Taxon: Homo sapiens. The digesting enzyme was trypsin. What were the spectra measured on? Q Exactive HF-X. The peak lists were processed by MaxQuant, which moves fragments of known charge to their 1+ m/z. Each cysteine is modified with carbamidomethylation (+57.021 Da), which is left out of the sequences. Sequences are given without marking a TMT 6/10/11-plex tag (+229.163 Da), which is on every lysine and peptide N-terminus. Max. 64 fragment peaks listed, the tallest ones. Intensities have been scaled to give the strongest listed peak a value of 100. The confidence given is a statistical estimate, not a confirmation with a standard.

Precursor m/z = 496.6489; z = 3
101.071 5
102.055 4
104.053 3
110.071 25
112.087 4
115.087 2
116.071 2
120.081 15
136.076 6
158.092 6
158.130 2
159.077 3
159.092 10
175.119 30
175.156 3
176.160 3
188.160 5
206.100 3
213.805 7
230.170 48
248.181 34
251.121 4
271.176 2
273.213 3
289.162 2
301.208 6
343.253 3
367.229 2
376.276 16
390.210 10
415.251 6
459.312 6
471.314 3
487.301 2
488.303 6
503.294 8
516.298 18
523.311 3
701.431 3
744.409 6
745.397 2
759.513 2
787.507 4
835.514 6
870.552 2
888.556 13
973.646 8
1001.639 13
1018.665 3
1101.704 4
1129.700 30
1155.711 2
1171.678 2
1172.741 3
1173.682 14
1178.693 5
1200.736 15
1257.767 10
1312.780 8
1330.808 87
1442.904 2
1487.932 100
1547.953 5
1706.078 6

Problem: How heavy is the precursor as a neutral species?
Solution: That works out to 1486.925 Da: (m/z − 1.00728) × 3.

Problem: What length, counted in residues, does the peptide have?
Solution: Residues: 9.

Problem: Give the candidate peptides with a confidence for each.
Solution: {"AKETIQALR": "very strong"}

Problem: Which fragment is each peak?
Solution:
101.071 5 Imm-Q
102.055 4 Imm-E
104.053 3 ?
110.071 25 ?
112.087 4 Imm-R-NH3
115.087 2 ?
116.071 2 ?
120.081 15 ?
136.076 6 ?
158.092 6 y1-NH3
158.130 2 ?
159.077 3 ?
159.092 10 ?
175.119 30 y1
175.156 3 ?
176.160 3 ?
188.160 5 ?
206.100 3 ?
213.805 7 ?
230.170 48 cleaved tag
248.181 34 ?
251.121 4 ?
271.176 2 y2-NH3
273.213 3 a1
289.162 2 ?
301.208 6 b1
343.253 3 ?
367.229 2 ?
376.276 16 ?
390.210 10 ?
415.251 6 ?
459.312 6 ?
471.314 3 ?
487.301 2 y4
488.303 6 ?
503.294 8 ?
516.298 18 ?
523.311 3 ?
701.431 3 y6
744.409 6 ?
745.397 2 ?
759.513 2 a3
787.507 4 b3
835.514 6 ?
870.552 2 b4-H2O
888.556 13 b4
973.646 8 a5
1001.639 13 b5
1018.665 3 ?
1101.704 4 a6
1129.700 30 b6
1155.711 2 ?
1171.678 2 ?
1172.741 3 a7
1173.682 14 ?
1178.693 5 ?
1200.736 15 b7
1257.767 10 ?
1312.780 8 ?
1330.808 87 ?
1442.904 2 ?
1487.932 100 p
1547.953 5 ?
1706.078 6 ?

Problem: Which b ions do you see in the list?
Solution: b1, b3, b4, b5, b6 and b7.

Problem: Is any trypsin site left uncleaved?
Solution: 1 (after K2).

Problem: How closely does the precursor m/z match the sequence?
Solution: Using the theoretical m/z of 496.6485, one obtains an error of +0.8 ppm.

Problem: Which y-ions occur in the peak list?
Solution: y1, y4 and y6.